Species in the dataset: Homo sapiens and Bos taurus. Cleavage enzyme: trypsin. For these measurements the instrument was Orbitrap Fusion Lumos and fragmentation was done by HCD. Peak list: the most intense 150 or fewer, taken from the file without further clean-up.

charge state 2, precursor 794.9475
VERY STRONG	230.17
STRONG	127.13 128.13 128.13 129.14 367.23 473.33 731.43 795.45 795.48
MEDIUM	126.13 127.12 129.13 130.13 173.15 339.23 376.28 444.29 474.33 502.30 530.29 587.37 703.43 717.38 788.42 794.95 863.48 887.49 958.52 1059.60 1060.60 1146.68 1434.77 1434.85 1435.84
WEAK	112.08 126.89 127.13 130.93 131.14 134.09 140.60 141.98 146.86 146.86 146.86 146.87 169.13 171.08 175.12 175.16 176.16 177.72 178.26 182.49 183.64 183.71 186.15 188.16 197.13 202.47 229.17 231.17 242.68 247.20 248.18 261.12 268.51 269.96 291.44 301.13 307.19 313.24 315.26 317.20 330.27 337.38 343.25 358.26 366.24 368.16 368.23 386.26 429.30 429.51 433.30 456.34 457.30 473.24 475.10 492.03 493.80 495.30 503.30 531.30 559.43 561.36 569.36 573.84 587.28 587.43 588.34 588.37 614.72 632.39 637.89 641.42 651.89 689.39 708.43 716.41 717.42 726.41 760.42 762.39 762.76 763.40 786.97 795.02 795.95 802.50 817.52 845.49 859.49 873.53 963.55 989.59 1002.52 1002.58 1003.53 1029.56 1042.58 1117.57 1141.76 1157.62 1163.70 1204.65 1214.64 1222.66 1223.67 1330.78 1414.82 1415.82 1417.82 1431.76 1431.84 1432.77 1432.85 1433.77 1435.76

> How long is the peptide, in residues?
9 residues in total.

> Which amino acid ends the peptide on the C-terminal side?
Lysine (K).

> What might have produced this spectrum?
[+229.1629]-HYPVFENPK[+229.1629]
Reliability: 99%

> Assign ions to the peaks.
126.13 [reporter], 127.12 [reporter], 127.13 [reporter], 127.13 [reporter], 128.13 [reporter], 128.13 [reporter], 129.13 [reporter], 129.14 [reporter], 130.13 [reporter], 131.14 [reporter], 230.17 [intact tag], 231.17 [intact tag M+1], 339.23 [a1], 358.26 [y1-H2O], 367.23 [b1], 368.23 [b1 M+1], 376.28 [y1], 473.24 [int(PVFE)], 473.33 [y2], 474.33 [y2 M+1], 502.30 [a2], 503.30 [a2 M+1], 530.29 [b2], 531.30 [b2 M+1], 569.36 [y3-H2O], 587.28 [int(PVFEN)], 587.37 [y3], 588.37 [y3 M+1], 716.41 [y4], 717.42 [y4 M+1], 726.41 [b4], 794.95 [precursor++], 863.48 [y5], 1002.52 [b6], 1042.58 [y7-NH3], 1059.60 [y7], 1060.60 [y7 M+1], 1204.65 [y8-H2O], 1222.66 [y8], 1223.67 [y8 M+1]

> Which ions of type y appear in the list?
y1, y2, y3, y4, y5, y7 and y8.

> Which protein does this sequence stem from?
Double-stranded RNA-specific adenosine deaminase (ADAR, P55265, Homo sapiens), residues 988 to 996; it is shared, with other genes numbering 1.

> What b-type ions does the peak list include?
b1, b2, b4 and b6.

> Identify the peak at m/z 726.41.
That's b4 at m/z 726.41, in other words the first 4 residues (HYPV), charge 1+.